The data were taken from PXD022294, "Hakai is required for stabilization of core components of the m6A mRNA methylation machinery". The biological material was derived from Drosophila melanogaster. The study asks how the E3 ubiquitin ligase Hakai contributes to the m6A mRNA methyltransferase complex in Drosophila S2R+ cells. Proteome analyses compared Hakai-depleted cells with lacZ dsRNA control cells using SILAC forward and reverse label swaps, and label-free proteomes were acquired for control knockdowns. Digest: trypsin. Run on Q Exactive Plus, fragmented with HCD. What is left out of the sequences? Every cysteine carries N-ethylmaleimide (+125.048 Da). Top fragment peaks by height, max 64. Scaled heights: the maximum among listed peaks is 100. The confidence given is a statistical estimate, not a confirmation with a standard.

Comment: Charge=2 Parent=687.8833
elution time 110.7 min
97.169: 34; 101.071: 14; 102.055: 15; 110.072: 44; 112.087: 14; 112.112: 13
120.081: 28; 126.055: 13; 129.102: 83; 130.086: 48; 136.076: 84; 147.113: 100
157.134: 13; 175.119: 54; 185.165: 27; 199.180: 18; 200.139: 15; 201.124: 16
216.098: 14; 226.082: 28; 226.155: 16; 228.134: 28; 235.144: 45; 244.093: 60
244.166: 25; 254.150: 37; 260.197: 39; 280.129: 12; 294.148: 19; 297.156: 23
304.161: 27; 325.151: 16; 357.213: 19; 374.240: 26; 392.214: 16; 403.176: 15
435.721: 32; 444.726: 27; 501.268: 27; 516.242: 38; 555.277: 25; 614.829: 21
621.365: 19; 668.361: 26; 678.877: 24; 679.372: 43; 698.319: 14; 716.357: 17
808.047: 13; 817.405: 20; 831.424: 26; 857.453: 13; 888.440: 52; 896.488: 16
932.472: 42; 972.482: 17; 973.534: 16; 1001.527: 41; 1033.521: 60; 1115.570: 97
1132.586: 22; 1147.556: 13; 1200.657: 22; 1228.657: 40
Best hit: RDTTLETALNIK
Confidence: confident, 99%
PTMs: none
Precursor error: +0.4 ppm
Intensity explained: 43%
Bonds covered: 6 of 11
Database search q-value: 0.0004
Taxon: Drosophila melanogaster
Neutral mass: 1373.752 Da
Stretches of unproven order: R1-E6
Peak identities: 102.06 -> immonium E; 112.09 -> immonium R-NH3; 129.10 -> y1-H2O; 130.09 -> y1-NH3; 147.11 -> y1; 260.20 -> y2; 357.21 -> y3-NH3; 374.24 -> y3; 435.72 -> b8-H2O++; 444.73 -> b8++; 501.27 -> b9++; 614.83 -> b11++; 678.88 -> precursor-H2O++; 679.37 -> precursor-NH3++; 716.36 -> b6; 817.41 -> b7; 888.44 -> b8; 973.53 -> a9; 1001.53 -> b9; 1115.57 -> b10; 1200.66 -> y11-H2O; 1228.66 -> b11
Apparently also in the isolation window: ENVTTYLYGTSK [z=2] - 244.09 -> b2; 392.21 -> y4; 555.28 -> y5; 668.36 -> y6; 831.42 -> y7; 932.47 -> y8; 1033.52 -> y9; 1132.59 -> y10